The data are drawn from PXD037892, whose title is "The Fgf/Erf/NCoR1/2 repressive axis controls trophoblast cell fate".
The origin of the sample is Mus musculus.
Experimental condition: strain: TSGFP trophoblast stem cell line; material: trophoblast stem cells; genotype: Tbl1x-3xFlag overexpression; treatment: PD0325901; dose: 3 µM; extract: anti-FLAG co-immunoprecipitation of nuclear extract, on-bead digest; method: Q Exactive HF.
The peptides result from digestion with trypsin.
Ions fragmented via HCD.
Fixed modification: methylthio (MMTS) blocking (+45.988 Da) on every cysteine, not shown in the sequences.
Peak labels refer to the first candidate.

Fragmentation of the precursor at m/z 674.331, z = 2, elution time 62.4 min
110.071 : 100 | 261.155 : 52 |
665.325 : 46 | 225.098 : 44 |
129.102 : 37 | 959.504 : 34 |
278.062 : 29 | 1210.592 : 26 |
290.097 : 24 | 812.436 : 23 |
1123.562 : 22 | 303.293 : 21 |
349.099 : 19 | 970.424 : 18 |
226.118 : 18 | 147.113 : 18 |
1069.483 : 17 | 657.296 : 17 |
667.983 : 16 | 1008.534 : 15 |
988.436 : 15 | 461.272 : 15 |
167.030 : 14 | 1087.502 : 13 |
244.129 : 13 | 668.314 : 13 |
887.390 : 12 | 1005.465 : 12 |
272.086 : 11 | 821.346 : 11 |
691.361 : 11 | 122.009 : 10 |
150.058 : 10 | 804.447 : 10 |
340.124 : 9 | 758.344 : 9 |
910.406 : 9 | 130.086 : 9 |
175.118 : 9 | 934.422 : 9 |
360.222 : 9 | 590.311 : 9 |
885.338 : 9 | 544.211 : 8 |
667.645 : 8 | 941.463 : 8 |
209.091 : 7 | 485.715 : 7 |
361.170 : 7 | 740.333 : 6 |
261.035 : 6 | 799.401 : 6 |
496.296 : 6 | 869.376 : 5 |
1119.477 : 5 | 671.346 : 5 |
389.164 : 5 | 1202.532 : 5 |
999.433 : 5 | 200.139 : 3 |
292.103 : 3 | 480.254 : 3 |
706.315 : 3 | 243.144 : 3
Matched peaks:
147.113	y1+
261.155	y2+
360.222	y3+
461.272	y4+
590.311	y5+
691.361	y6+
804.447	y7+
1008.534	y9+
1123.562	y10+
1210.592	y11+
225.098	b2+
340.124	b3+
544.211	b5+
657.296	b6+
758.344	b7+
887.390	b8+
988.436	b9+
1087.502	b10+
129.102	y1-H2O+
130.086	y1-NH3+
243.144	y2-H2O+
244.129	y2-NH3+
740.333	b7-H2O+
869.376	b8-H2O+
970.424	b9-H2O+
485.715	b9-H2O++
1069.483	b10-H2O+
665.325	prec-H2O++
110.071	imm H
Putative peptide: HSDGFLTETVNK (very strong)
Modifications: none | Molecular formula: C58H90N16O21 | Monoisotopic mass: 1346.6466 Da | Share of listed intensity explained: 60% | From protein: Protein TASOR (Tasor, Q69ZR9) | Observed mass: 1346.647 Da | Order not fixed by the main ion series: G4-F5